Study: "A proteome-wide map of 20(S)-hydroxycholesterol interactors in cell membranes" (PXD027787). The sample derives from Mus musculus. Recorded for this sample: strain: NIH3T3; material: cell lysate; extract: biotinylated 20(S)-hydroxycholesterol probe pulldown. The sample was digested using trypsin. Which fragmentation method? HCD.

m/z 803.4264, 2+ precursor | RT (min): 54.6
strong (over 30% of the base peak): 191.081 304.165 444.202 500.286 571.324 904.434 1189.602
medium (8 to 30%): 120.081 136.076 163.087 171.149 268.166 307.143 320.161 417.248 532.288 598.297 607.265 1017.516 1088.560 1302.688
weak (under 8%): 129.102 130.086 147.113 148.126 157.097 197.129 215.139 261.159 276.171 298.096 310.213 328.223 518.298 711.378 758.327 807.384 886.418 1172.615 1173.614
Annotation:
- 147.113: y1
- 307.143: y2
- 444.202: y3
- 607.265: y4
- 807.384: y6
- 904.434: y7
- 1017.516: y8
- 1088.560: y9
- 1189.602: y10
- 1302.688: y11
- 191.081: b1
- 304.165: b2
- 417.248: b3
- 518.298: b4
- 129.102: y1-18
- 130.086: y1-17
- 886.418: y7-18
- 500.286: b4-18
- 571.324: b5-18
- 163.087: a1
- 276.171: a2
- 197.129: int(IT-18)
- 215.139: int(IT)
- 298.096: int(HC(+57.02))
- 310.213: int(IIT-18)
- 328.223: int(IIT)
- 598.297: int(PSIYH)
- 758.327: int(PSIYHC(+57.02))
- 120.081: imm(F)
- 136.076: imm(Y)
Top candidate: (+43.01)-FIITALPSIYHC(+57.02)K
Estimated confidence: 0.90
Formula: C75H116N18O19S; Precursor error: -0.1 ppm; Backbone bonds with an ion: 11 of 12; Source protein: Thioredoxin-related transmembrane protein 1 (Tmx1, Q8VBT0); Protein positions: 95-107; Observed mass: 1604.838 Da